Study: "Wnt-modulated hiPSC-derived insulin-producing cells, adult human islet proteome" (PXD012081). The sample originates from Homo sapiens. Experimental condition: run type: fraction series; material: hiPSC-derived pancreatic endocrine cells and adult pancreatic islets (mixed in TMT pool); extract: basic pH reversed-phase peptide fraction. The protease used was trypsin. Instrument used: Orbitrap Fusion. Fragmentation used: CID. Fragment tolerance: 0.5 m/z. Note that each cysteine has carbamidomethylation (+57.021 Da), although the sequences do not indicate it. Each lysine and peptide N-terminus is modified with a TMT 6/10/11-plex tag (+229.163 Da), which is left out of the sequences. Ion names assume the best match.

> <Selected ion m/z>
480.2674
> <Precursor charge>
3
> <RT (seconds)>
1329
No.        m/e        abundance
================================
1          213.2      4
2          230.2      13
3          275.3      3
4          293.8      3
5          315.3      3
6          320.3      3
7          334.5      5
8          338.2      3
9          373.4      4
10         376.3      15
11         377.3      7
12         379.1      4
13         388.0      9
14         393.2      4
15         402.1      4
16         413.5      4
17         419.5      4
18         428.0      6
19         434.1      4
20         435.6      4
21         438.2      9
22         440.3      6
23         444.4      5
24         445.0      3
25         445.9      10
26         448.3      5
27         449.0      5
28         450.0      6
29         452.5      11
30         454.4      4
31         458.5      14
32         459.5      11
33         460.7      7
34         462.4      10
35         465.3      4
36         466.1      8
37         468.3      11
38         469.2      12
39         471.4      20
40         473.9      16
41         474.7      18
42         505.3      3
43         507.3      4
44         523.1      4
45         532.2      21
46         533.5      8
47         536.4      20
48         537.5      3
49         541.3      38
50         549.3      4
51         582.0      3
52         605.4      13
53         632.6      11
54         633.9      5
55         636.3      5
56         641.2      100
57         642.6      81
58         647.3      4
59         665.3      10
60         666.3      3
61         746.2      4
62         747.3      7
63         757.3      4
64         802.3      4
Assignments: 376.3 [y1 +K], 536.4 [y2 +C], 665.3 [y3 +E], 445.9 [y5++ +PQ], 393.2 [b1 +Y], 549.3 [b2 +R], 388.0 [b4++ +PQ], 452.5 [b5++ +E], 532.2 [b6++ or b2-NH3], 474.7 [precursor-H2O+++], 537.5 [y2 isotope], 666.3 [y3 isotope]
Shortlist:
1. YRPQECK [0.95]
Modified residues: only the fixed ones
Elemental formula: C57[13C]8H105N15[15N]2O17S
Mass error: -0.0 ppm
Intensity explained: 19%
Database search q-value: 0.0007
Protein match: Beta-1,4-galactosyltransferase 4 (B4GALT4, O60513)
Position in protein: 113-119
Observed mass: 1437.780 Da